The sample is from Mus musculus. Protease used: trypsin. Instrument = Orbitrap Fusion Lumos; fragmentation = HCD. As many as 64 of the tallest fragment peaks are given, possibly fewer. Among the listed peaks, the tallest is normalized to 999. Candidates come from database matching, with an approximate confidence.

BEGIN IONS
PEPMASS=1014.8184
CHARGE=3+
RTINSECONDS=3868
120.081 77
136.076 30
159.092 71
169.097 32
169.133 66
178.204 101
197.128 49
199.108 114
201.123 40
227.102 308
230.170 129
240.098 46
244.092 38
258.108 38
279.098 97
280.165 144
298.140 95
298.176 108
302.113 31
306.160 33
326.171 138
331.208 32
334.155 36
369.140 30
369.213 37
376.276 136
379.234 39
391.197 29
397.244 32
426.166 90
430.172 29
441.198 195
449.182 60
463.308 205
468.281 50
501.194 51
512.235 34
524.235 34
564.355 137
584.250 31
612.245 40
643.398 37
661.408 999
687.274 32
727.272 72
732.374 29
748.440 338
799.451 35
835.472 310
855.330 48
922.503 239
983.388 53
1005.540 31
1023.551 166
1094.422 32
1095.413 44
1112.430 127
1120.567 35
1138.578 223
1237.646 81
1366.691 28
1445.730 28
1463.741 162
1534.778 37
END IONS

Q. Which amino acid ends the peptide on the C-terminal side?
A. That is lysine (K).

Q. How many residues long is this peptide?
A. Number of residues: 25.

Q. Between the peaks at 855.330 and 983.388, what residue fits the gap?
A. They sit 128.058 apart, and that matches glutamine (Q) (residue mass 128.059).

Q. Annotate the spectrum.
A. 376.28: y1+, 463.31: y2+, 564.36: y3+, 661.41: y4+, 331.21: y4++, 748.44: y5+, 835.47: y6+, 922.50: y7+, 1023.55: y8+, 1138.58: y9+, 1237.65: y10+, 1366.69: y11+, 1463.74: y12+, 732.37: y12++, 1534.78: y13+, 279.10: b2+, 426.17: b3+, 612.25: b4+, 727.27: b5+, 855.33: b6+, 983.39: b7+, 1112.43: b8+, 643.40: y4-H2O+, 1005.54: y8-H2O+, 1120.57: y9-H2O+, 1445.73: y12-H2O+, 1094.42: b8-H2O+, 1095.41: b8-NH3+, 584.25: a4+, 169.10: internal AP, 169.13: internal PV-CO, 197.13: internal PV, 199.11: internal PT, 201.12: internal VT, 227.10: internal EP, 240.10: internal QE-H2O, 244.09: internal DQ, 258.11: internal QE, 280.17: internal PVT-H2O, 298.14: internal APE, 298.18: internal PVT, 302.11: internal WD, 306.16: internal FW-CO, 326.17: internal EPV, 334.16: internal FW, 369.21: internal TVAP, 397.24: internal PVTV, 430.17: internal WDQ, 441.20: internal PEVD, 449.18: internal DFW, 468.28: internal PVTVA, 501.19: internal DQQE, 120.08: immonium F, 136.08: immonium Y, 159.09: immonium W, 230.17: intact tag

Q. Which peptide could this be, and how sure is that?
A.
1. YDFWDQQEPVTVAPEVDTSSSPTSK[TMT6plex] | secure, 99%